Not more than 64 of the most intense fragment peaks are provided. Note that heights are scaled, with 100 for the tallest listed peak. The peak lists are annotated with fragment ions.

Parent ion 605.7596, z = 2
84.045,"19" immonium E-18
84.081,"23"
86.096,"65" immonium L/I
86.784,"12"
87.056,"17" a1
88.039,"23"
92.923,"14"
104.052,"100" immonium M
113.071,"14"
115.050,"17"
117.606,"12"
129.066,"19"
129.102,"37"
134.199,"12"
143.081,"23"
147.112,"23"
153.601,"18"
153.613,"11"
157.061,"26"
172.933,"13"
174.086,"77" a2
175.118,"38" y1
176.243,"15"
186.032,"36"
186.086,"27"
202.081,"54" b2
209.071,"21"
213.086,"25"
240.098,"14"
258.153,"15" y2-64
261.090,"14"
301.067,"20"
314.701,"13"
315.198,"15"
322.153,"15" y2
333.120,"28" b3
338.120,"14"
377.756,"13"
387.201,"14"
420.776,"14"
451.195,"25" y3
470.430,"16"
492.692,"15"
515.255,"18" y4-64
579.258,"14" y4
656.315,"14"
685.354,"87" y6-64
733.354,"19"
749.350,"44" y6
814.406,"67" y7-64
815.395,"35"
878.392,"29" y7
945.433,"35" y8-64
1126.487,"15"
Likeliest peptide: NSMEGLQEM[+15.9949]R 0.99
Elemental formula: C46H79N15O19S2 | Error: -5.9 ppm | Intensity explained: 53% | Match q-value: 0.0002 | Taxon: Nitrospira moscoviensis | Order not fixed by the main ion series: N1-S2, G5-L6

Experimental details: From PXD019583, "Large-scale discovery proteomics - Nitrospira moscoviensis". Sample species: Nitrospira moscoviensis. Recorded for this sample: run type: fraction series; strain: M-1; genome: NZ_CP011801.1; material: cells; medium: NOB mineral salts medium with nitrite; setting: membrane bioreactor, steady state; extract: soluble protein fraction, high pH reversed-phase fractionated; fraction: high pH fraction 2. Enzymatic digestion was performed using trypsin. Run on Q Exactive.